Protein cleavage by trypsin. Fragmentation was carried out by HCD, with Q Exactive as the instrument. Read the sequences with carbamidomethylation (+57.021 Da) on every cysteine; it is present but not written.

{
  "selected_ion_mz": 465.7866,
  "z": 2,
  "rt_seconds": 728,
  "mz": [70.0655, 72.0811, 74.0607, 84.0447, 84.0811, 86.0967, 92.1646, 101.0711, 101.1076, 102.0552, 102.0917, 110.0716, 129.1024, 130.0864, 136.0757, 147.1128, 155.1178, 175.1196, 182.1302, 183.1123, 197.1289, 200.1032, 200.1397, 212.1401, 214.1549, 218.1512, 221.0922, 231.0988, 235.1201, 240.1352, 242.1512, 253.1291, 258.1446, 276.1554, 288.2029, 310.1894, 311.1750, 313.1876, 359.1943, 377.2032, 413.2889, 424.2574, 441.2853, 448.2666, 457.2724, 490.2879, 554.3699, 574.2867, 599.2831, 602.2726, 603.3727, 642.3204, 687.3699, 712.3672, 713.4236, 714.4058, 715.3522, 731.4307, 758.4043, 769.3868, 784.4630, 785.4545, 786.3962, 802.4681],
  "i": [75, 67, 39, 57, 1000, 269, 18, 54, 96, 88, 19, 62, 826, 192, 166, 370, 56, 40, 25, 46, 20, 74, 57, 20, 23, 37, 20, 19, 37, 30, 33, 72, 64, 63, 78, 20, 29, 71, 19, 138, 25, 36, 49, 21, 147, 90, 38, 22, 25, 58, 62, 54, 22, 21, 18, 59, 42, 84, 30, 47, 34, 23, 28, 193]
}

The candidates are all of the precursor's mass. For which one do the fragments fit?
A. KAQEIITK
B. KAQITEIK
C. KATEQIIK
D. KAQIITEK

D fits best. Matched b and y ion counts: 6 for A, 8 for B, 5 for C and 11 for D.

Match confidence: 0.99
Labelled peaks: 147.11 = y1 | 276.16 = y2 | 377.20 = y3 | 490.29 = y4 | 603.37 = y5 | 731.43 = y6 | 802.47 = y7 | 200.14 = b2 | 441.29 = b4 | 554.37 = b5 | 784.46 = b7 | 129.10 = y1-H2O | 130.09 = y1-NH3 | 258.14 = y2-H2O | 359.19 = y3-H2O | 713.42 = y6-H2O | 714.41 = y6-NH3 | 182.13 = b2-H2O | 183.11 = b2-NH3 | 310.19 = b3-H2O | 311.18 = b3-NH3 | 424.26 = b4-NH3 | 212.14 = b4-H2O++ | 101.11 = a1 | 413.29 = a4 | 457.27 = precursor-NH3++ | 313.19 = int. AQI | 74.06 = immonium T | 84.04 = immonium E-H2O | 84.08 = immonium K-NH3 | 86.10 = immonium L/I | 101.07 = immonium Q | 102.06 = immonium E